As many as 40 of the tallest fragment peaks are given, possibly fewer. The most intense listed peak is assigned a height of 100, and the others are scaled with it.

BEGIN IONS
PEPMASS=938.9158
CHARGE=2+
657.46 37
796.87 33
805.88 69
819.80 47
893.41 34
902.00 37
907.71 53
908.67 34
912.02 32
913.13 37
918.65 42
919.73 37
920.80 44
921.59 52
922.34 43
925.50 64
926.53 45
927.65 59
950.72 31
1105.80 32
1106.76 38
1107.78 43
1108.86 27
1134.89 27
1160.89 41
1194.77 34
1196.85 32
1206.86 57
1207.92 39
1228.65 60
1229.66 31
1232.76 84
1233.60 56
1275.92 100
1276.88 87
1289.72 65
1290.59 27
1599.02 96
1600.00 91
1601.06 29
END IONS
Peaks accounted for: no assignments
Match: unassigned

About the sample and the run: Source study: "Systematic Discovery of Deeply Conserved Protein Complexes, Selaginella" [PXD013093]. The specimen is from Selaginella moellendorffii. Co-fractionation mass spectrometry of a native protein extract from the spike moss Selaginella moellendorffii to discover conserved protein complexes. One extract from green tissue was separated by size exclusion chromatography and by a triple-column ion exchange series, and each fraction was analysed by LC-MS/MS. Recorded for this sample: run type: fraction series; material: green tissue; extract: native protein extract, size exclusion chromatography; fraction: SEC fraction 23. Cleavage enzyme: trypsin. Instrument used: Orbitrap Fusion Lumos. The fragment scans are low resolution (about ±0.5 m/z).